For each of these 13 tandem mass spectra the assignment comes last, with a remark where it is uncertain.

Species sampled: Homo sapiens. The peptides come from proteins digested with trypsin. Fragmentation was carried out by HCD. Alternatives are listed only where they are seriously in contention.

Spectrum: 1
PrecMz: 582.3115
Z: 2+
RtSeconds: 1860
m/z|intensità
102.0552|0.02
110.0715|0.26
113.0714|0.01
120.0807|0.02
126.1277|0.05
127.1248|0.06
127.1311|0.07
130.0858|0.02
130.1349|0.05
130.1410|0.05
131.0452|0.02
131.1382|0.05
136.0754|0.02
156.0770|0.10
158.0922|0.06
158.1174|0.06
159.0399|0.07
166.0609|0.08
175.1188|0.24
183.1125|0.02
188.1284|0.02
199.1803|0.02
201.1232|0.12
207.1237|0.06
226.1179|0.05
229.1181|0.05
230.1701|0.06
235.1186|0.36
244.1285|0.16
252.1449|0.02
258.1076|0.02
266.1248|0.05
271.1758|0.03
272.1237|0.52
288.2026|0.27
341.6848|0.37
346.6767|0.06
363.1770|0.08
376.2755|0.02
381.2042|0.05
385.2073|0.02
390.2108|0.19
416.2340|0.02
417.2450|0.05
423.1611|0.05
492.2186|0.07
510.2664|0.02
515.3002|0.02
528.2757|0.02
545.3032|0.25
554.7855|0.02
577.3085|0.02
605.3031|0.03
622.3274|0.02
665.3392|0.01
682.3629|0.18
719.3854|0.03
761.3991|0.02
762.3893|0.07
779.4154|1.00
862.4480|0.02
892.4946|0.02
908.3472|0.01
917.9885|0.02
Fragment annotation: 175.1188: y1, 288.2026: y2, 417.2450: y3, 545.3032: y4, 682.3629: y5, 341.6848: y5^2, 779.4154: y6, 390.2108: y6^2, 892.4946: y7, 159.0399: b1, 272.1237: b2, 385.2073: b3, 158.0922: y1-NH3, 271.1758: y2-NH3, 528.2757: y4-NH3, 665.3392: y5-NH3, 761.3991: y6-H2O, 762.3893: y6-NH3, 381.2042: y6-H2O^2, 131.0452: a1, 244.1285: a2, 207.1237: internal PH-CO, 235.1186: internal PH, 258.1076: internal QE, 266.1248: internal HQ, 363.1770: internal PHQ, 492.2186: internal PHQE, 605.3031: internal PHQEL, 102.0552: imm(E), 110.0715: imm(H)
Match: (+43.01)-DLLPHQELR
Conf.: 0.99
Precursor error: -0.9 ppm

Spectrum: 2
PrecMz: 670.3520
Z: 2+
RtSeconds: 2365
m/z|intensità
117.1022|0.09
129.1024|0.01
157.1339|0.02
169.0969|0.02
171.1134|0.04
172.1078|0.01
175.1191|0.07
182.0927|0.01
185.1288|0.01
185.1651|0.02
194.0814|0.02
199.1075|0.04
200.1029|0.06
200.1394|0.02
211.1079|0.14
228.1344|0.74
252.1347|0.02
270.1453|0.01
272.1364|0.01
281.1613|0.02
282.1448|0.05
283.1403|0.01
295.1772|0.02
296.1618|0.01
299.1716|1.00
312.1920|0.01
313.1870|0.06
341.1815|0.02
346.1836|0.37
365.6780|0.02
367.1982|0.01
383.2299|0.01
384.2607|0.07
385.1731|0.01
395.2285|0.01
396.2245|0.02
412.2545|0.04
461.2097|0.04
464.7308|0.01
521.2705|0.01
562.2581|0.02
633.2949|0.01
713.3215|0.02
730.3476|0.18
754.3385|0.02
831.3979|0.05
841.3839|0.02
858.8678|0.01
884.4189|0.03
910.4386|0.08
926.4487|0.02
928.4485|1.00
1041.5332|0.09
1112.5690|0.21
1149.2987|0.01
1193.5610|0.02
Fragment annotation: 175.1191: y1, 346.1836: y3, 461.2097: y4, 562.2581: y5, 633.2949: y6, 730.3476: y7, 365.6780: y7^2, 831.3979: y8, 928.4485: y9, 464.7308: y9^2, 1041.5332: y10, 521.2705: y10^2, 1112.5690: y11, 228.1344: b2, 299.1716: b3, 412.2545: b4, 272.1364: y2-NH3, 713.3215: y7-NH3, 910.4386: y9-H2O, 211.1079: b2-NH3, 281.1613: b3-H2O, 282.1448: b3-NH3, 395.2285: b4-NH3, 200.1394: a2, 384.2607: a4, 157.1339: internal AL-CO, 169.0969: internal PA, 171.1134: internal PT-CO, 172.1078: internal QA-CO, 185.1288: internal AL, 199.1075: internal PT, 200.1029: internal QA, 252.1347: internal TPA-H2O, 270.1453: internal TPA, 296.1618: internal PTP, 312.1920: internal LPT, 313.1870: internal QAL, 367.1982: internal PTPA, 383.2299: internal ALPT, 385.1731: internal PATN(+0.98)
Match: VQALPTPATN(+0.98)GNR
Conf.: 0.99
Precursor error: +0.2 ppm

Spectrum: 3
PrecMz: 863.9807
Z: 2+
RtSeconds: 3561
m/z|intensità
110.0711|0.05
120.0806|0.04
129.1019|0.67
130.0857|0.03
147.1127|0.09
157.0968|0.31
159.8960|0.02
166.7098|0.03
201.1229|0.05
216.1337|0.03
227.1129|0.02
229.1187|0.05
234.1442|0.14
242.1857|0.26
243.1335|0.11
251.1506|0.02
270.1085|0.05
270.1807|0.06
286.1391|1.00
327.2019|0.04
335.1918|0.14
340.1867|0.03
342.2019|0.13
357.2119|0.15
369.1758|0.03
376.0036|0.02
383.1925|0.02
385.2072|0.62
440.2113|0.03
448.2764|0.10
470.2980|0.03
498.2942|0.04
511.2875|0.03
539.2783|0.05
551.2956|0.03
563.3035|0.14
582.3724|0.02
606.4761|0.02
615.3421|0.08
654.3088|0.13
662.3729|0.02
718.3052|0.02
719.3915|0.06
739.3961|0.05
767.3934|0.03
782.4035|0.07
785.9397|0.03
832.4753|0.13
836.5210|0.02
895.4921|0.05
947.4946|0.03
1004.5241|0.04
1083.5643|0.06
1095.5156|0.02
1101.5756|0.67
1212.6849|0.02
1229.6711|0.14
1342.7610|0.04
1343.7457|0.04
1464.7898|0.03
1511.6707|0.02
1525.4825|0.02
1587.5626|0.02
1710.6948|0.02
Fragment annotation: 147.1127: y1, 234.1442: y2, 335.1918: y3, 448.2764: y4, 563.3035: y5, 662.3729: y6, 719.3915: y7, 832.4753: y8, 947.4946: y9, 1004.5241: y10, 1101.5756: y11, 551.2956: y11^2, 1229.6711: y12, 615.3421: y12^2, 1342.7610: y13, 785.9397: y15^2, 157.0968: b1, 286.1391: b2, 385.2072: b3, 498.2942: b4, 895.4921: b8, 130.0857: y1-NH3, 216.1337: y2-H2O, 1083.5643: y11-H2O, 129.1019: a1, 357.2119: a3, 470.2980: a4, 201.1229: internal EV-CO, 229.1187: internal EV, 242.1857: internal IK, 270.1085: internal PGD, 270.1807: internal LGV, 342.2019: internal EVI, 383.1925: internal PGDL, 440.2113: internal PGDLG, 539.2783: internal PGDLGV
Match: (+43.01)-IEVIKPGDLGVDLTSK
Conf.: 0.99
Precursor error: -2.6 ppm

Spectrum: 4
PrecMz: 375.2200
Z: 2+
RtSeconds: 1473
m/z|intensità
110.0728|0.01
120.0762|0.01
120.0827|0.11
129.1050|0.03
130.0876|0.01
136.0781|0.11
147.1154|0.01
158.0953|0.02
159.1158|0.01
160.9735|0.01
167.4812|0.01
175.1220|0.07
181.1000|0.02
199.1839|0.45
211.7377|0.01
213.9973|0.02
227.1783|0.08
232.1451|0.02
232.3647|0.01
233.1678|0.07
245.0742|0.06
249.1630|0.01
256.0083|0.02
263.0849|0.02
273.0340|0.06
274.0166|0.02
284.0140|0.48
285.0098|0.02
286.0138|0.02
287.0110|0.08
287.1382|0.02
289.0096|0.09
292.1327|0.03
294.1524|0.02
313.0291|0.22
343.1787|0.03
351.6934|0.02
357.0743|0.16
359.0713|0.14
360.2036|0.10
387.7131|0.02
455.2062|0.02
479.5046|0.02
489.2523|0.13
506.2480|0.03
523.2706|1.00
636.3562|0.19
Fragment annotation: 175.1220: y1, 232.1451: y2, 360.2036: y3, 523.2706: y4, 636.3562: y5, 227.1783: b2, 158.0953: y1-NH3, 343.1787: y3-NH3, 506.2480: y4-NH3, 199.1839: a2, 292.1327: internal YQ, 136.0781: imm(Y)
Match: LIYQGR
Conf.: 0.90
Precursor error: +3.0 ppm

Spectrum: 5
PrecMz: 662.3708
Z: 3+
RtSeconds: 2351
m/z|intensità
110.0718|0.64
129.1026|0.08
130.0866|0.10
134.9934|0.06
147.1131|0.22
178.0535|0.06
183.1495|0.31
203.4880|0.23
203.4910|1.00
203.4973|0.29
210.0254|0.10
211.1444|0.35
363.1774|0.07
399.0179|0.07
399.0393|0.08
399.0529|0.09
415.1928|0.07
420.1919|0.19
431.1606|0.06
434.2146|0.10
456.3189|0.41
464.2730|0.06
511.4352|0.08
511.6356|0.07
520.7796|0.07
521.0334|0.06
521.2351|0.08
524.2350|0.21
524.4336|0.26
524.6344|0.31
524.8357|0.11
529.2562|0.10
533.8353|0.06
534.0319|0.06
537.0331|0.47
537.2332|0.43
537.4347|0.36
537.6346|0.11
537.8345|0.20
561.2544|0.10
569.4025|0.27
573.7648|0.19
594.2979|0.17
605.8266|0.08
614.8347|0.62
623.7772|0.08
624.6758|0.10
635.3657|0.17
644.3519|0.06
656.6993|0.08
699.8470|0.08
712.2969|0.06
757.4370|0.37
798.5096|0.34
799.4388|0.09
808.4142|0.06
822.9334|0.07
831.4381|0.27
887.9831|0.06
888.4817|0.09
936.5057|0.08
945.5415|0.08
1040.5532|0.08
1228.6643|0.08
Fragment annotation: 147.1131: y1, 456.3189: y4, 569.4025: y5, 798.5096: y7, 945.5415: y8, 1228.6643: y11, 614.8347: y11^2, 831.4381: y15^2, 887.9831: y16^2, 936.5057: y17^2, 624.6758: y17^3, 211.1444: b2, 757.4370: b7, 1040.5532: b10, 520.7796: b10^2, 594.2979: b11^2, 129.1026: y1-H2O, 130.0866: y1-NH3, 464.2730: y8-H2O^2, 605.8266: y11-H2O^2, 799.4388: y15-CH4SO^2, 699.8470: b13-H2O^2, 183.1495: a2, 656.6993: precursor-NH3^3, 363.1774: internal PHQ, 431.1606: internal PGEM(+15.99), 434.2146: internal PHQA, 644.3519: internal PIPHQA, 110.0718: imm(H), 888.4817: y16^2+i
Match: LPIPHQAPGEM(+15.99)TQLPVIK
Conf.: 0.99
Precursor error: +4.5 ppm

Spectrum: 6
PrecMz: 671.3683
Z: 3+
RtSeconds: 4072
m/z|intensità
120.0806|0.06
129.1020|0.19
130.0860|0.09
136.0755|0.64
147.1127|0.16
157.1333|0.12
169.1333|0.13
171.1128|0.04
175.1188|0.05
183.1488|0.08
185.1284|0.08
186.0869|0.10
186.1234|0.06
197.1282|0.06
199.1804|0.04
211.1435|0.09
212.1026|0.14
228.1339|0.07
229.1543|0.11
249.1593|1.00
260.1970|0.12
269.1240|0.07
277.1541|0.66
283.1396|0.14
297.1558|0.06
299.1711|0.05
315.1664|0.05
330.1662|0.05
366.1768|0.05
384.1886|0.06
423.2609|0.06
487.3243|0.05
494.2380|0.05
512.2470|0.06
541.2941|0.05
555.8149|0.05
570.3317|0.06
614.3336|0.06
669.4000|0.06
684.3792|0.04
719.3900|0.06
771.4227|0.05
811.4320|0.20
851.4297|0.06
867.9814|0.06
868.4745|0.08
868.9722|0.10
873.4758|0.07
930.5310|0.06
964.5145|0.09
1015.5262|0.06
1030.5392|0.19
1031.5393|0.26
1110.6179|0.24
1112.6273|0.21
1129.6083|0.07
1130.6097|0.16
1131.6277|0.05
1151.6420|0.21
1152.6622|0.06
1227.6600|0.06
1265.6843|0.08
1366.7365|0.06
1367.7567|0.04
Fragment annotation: 147.1127: y1, 260.1970: y2, 423.2609: y3, 570.3317: y4, 669.4000: y5, 1110.6179: y9, 555.8149: y9^2, 811.4320: y14^2, 541.2941: y14^3, 867.9814: y15^2, 277.1541: b2, 129.1020: y1-H2O, 130.0860: y1-NH3, 249.1593: a2, 183.1488: internal IP-CO, 186.0869: internal NA, 211.1435: internal IP, 212.1026: internal PN, 283.1396: internal PNA, 384.1886: internal PNAT, 512.2470: internal PNATQ, 120.0806: imm(F), 136.0755: imm(Y)
Match: YLIPNATQPESKVFYLK with an M+1 precursor
Conf.: 0.90

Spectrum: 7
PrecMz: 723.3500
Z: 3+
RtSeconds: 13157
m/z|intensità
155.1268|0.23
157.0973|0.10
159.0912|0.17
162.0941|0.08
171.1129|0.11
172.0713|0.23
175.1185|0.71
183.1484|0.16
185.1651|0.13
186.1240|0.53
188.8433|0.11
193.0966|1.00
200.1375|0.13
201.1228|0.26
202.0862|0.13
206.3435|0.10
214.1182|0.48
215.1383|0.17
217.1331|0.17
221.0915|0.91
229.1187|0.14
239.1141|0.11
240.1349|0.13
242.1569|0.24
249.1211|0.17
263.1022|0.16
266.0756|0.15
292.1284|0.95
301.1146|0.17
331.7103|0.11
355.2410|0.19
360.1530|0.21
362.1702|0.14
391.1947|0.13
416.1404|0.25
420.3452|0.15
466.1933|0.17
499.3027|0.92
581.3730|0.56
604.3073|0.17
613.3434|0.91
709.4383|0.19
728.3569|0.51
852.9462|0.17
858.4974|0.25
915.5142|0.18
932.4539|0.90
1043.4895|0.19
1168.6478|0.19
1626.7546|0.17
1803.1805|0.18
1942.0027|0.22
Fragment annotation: 175.1185: y1, 499.3027: y4, 613.3434: y5, 728.3569: y6, 932.4539: y8, 221.0915: b2, 292.1284: b3, 391.1947: b4, 604.3073: b6, 1043.4895: y9-NH3, 193.0966: a2, 171.1129: internal AV, 186.1240: internal VN-CO, 201.1228: internal DI-CO, 214.1182: internal VN, 229.1187: internal DI, 263.1022: internal FD, 362.1702: internal VFD
Match: GYAVNVFDIQ(+0.98)QGFDNPQVR
Conf.: 0.70
Lower-ranked matches: GYAVNVFDIQQ(+0.98)GFDNPQVR, 0.20

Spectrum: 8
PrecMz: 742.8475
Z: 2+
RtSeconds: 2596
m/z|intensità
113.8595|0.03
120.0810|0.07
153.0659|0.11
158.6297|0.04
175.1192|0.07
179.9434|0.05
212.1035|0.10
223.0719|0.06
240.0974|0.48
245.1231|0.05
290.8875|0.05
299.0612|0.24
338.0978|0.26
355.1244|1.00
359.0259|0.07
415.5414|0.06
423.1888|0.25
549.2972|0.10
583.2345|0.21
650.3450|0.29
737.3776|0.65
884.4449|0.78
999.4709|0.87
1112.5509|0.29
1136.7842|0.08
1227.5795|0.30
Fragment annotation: 175.1192: y1, 549.2972: y5, 650.3450: y6, 737.3776: y7, 884.4449: y8, 999.4709: y9, 1112.5509: y10, 1227.5795: y11, 245.1231: y2-NH3, 240.0974: b2-H2O, 355.1244: b3-H2O, 583.2345: b5-H2O, 423.1888: internal FSTS, 120.0810: imm(F)
Match: (+42.01)-TNDLDFSTSSLSR
Conf.: 0.99
Precursor error: +0.9 ppm

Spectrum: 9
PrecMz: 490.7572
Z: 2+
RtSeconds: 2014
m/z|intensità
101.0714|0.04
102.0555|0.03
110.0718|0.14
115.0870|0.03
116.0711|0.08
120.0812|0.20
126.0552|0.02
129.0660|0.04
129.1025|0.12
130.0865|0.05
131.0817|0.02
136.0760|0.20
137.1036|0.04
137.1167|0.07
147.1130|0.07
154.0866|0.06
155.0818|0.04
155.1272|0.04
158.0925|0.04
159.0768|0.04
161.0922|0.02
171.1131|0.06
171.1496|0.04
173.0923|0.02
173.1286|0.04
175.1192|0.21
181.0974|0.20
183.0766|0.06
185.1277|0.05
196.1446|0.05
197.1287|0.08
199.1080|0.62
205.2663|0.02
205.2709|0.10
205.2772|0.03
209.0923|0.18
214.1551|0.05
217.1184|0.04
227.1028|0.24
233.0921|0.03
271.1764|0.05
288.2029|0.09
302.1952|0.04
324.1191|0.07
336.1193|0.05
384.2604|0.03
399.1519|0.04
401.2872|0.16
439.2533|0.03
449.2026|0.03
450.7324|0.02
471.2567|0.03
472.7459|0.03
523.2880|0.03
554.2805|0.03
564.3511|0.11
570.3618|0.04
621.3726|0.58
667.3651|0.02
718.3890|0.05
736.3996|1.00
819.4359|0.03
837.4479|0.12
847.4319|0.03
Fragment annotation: 175.1192: y1, 288.2029: y2, 401.2872: y3, 564.3511: y4, 621.3726: y5, 736.3996: y6, 837.4479: y7, 158.0925: y1-NH3, 271.1764: y2-NH3, 384.2604: y3-NH3, 718.3890: y6-H2O, 819.4359: y7-H2O, 227.1028: b2-H2O, 399.1519: b4-H2O, 116.0711: a1, 217.1184: a2, 336.1193: internal DGY, 449.2026: internal DGYL, 136.0760: imm(Y)
Match: (+42.01)-TTDGYLLR
Conf.: 0.99
Precursor error: +2.4 ppm

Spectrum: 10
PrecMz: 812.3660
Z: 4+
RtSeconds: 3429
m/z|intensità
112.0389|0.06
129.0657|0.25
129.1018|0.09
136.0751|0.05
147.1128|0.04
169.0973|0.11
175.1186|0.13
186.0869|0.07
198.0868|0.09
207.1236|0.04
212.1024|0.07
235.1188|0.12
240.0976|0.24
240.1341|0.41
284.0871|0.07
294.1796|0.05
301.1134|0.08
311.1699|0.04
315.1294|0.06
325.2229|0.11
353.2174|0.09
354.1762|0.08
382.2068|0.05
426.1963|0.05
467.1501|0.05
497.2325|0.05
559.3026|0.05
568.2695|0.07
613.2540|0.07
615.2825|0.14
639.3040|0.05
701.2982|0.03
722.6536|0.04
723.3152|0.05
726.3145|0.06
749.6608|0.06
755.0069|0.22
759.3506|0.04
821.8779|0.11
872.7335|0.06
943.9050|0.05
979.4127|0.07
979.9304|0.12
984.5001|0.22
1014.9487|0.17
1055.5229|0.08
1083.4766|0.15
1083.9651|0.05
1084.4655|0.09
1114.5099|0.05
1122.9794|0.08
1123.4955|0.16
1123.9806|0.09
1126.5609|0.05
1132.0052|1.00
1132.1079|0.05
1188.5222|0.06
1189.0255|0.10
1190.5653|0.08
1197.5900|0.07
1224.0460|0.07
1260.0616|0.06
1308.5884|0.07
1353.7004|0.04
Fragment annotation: 175.1186: y1, 615.2825: y9^2, 701.2982: y11^2, 821.8779: y13^2, 943.9050: y15^2, 1014.9487: y17^2, 1083.4766: y18^2, 722.6536: y18^3, 1132.0052: y19^2, 755.0069: y19^3, 1123.4955: y19-NH3^2, 240.1341: internal PAA, 301.1134: internal QGD, 353.2174: internal PAAI, 354.1762: internal NPAA
Match: (+43.01)-SQGDSNPAAIPHAAEDIQGDDRWMSQHNR
Conf.: 0.90
Precursor error: +1.7 ppm

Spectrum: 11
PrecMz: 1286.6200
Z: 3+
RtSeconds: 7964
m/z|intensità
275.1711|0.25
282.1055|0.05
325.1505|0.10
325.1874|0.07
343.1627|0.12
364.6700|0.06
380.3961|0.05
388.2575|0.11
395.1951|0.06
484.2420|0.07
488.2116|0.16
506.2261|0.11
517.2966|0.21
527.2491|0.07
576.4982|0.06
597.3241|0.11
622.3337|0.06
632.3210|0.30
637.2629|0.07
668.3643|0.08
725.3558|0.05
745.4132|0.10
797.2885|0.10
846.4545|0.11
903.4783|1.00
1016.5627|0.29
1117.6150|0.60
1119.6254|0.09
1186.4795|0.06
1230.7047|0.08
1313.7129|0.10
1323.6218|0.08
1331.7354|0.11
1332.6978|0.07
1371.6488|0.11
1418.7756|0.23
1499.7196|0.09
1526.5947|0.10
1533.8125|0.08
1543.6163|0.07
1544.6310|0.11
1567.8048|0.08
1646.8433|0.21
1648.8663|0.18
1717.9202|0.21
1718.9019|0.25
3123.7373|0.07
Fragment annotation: 275.1711: y2, 388.2575: y3, 517.2966: y4, 632.3210: y5, 745.4132: y6, 846.4545: y7, 903.4783: y8, 1016.5627: y9, 1117.6150: y10, 1230.7047: y11, 1331.7354: y12, 1418.7756: y13, 1646.8433: y15, 1717.9202: y16, 343.1627: b3, 506.2261: b4, 637.2629: b5, 797.2885: b6, 1543.6163: b13, 1313.7129: y12-H2O, 325.1505: b3-H2O, 488.2116: b4-H2O, 1526.5947: b13-NH3, 325.1874: internal PLN, 484.2420: internal PDSLA, 527.2491: internal PLNSD, 597.3241: internal PDSLAL, 1544.6310: b13+i
Match: EVNYMC(+57.02)PLNSDGYPDSLALANNSTLTIGTIDEIQK with an M+1 precursor
Conf.: 0.85

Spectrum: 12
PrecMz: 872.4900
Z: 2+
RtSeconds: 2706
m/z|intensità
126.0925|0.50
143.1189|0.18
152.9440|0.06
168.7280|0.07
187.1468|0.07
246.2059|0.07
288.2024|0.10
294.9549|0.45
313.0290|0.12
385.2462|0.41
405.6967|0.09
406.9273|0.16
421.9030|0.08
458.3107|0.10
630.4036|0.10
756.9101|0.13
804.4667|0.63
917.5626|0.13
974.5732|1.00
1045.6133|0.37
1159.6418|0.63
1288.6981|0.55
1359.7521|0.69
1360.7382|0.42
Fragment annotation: 288.2024: y2, 458.3107: y4, 630.4036: y6, 804.4667: y8, 917.5626: y9, 974.5732: y10, 1045.6133: y11, 1159.6418: y12, 1288.6981: y13, 1359.7521: y14, 385.2462: b3, 405.6967: b8-NH3^2
Match: (+42.01)-TLKAENAGLSSTAGLLR
Conf.: 0.99
Precursor error: +7.3 ppm

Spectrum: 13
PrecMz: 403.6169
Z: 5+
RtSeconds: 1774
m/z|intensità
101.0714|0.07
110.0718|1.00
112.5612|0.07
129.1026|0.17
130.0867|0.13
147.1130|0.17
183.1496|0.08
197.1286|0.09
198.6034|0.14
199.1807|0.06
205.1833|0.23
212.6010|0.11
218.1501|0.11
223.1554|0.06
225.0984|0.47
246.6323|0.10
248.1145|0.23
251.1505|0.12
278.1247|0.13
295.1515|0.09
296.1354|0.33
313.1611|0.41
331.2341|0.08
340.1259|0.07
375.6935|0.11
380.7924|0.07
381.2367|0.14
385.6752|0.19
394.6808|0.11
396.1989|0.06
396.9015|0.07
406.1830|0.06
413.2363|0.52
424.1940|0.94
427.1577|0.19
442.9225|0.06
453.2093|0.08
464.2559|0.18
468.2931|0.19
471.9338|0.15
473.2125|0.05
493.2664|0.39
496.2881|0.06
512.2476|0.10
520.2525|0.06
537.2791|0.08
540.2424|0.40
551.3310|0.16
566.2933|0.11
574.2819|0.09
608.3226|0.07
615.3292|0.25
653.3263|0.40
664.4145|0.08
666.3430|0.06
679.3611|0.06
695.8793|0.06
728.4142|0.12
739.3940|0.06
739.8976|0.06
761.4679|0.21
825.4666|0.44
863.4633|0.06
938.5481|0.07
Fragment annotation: 147.1130: y1, 218.1501: y2, 331.2341: y3, 468.2931: y4, 615.3292: y5, 728.4142: y6, 825.4666: y7, 413.2363: y7^2, 938.5481: y8, 396.9015: y10^3, 695.8793: y12^2, 464.2559: y12^3, 739.3940: y13^2, 493.2664: y13^3, 225.0984: b2, 296.1354: b3, 424.1940: b4, 212.6010: b4^2, 537.2791: b5, 129.1026: y1-H2O, 130.0867: y1-NH3, 551.3310: y5-CH4SO, 664.4145: y6-CH4SO, 761.4679: y7-CH4SO, 381.2367: y7-CH4SO^2, 278.1247: b3-H2O, 406.1830: b4-H2O, 520.2525: b5-NH3, 473.2125: b9-H2O^2, 396.1989: a4, 223.1554: internal HI-CO, 251.1505: internal HI, 340.1259: internal SDH, 427.1577: internal SSDH, 453.2093: internal SDHI, 608.3226: internal PLM(+15.99)HL, 679.3611: internal PLM(+15.99)HLA, 101.0714: imm(Q), 110.0718: imm(H), 739.8976: y13^2+i
Match: HSAQLSSDHIIPLM(+15.99)HLAK
Conf.: 0.99
Precursor error: +0.8 ppm